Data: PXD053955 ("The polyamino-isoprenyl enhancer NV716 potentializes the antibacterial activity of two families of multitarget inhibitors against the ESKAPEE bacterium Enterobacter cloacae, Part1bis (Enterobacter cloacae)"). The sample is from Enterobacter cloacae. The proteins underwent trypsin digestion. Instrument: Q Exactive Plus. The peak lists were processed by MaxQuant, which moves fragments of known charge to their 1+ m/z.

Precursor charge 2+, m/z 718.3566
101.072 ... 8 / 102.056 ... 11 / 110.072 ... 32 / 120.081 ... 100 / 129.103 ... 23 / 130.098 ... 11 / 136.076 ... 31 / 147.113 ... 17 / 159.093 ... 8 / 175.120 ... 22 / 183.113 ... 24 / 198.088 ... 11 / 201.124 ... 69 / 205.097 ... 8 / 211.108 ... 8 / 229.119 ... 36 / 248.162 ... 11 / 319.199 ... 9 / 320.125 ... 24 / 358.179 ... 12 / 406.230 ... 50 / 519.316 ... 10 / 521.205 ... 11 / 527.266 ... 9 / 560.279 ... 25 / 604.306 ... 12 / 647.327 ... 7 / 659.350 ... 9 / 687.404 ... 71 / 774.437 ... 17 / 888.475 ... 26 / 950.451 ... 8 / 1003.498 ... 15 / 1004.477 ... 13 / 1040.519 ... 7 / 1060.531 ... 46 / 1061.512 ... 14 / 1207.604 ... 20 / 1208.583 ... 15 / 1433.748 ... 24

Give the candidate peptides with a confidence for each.
EVFGDNSPAISATK
Assignment confidence: 99%
Other possibilities: -

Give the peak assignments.
ion	m/z
a1	102.056
Imm-F	120.081
y1-H2O	129.103
y1	147.113
a2	201.124
int FG	205.097
b2-H2O	211.108
b2	229.119
y2	248.162
y3	319.199
int FGD	320.125
b3-H2O	358.179
y4	406.230
y5	519.316
y12^2+	604.306
y7	687.404
y8	774.437
y9	888.475
y10	1003.498
y11	1060.531
y12	1207.604